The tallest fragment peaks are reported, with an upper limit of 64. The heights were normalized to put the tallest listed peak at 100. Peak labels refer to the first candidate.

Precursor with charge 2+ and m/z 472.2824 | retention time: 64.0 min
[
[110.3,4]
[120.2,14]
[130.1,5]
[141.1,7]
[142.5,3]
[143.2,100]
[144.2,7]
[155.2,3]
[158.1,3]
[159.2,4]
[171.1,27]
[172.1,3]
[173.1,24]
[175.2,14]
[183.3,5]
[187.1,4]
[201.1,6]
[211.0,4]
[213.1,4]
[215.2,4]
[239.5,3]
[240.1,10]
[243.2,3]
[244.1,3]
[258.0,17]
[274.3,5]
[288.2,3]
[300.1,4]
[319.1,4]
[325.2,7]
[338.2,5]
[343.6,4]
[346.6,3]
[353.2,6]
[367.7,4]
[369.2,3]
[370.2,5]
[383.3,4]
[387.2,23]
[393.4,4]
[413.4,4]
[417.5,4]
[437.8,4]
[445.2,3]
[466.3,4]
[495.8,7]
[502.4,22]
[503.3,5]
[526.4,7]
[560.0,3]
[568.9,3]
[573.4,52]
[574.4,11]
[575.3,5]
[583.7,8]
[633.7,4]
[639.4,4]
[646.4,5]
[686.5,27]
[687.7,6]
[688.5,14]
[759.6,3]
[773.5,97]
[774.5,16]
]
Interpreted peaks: [(175.2, "y1"), (274.3, "y2"), (502.4, "y4"), (573.4, "y5"), (686.5, "y6"), (773.5, "y7"), (171.1, "b2"), (258.0, "b3"), (158.1, "y1-NH3"), (240.1, "b3-H2O"), (353.2, "b4-H2O"), (143.2, "a2"), (387.2, "y3 or y7^2"), (503.3, "y4 iso1"), (574.4, "y5 iso1"), (687.7, "y6 iso1"), (774.5, "y7 iso1")]
Match: AVSLADLVR
Probability correct: 0.99
Alternatives: nothing close
Molecular formula: C41H74N12O13
Monoisotopic mass: 942.5498 Da
Precursor error: +0.4 ppm
Intensity explained: 65%
Backbone bonds with an ion: 6 of 8
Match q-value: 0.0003
Observed mass: 942.550 Da

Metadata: The sample originates from Methylorubrum extorquens PA1. The proteins underwent trypsin digestion. Fragmentation by HCD; spectra measured on Orbitrap Fusion. Fragments were measured at unit resolution, so match them within 0.5 m/z.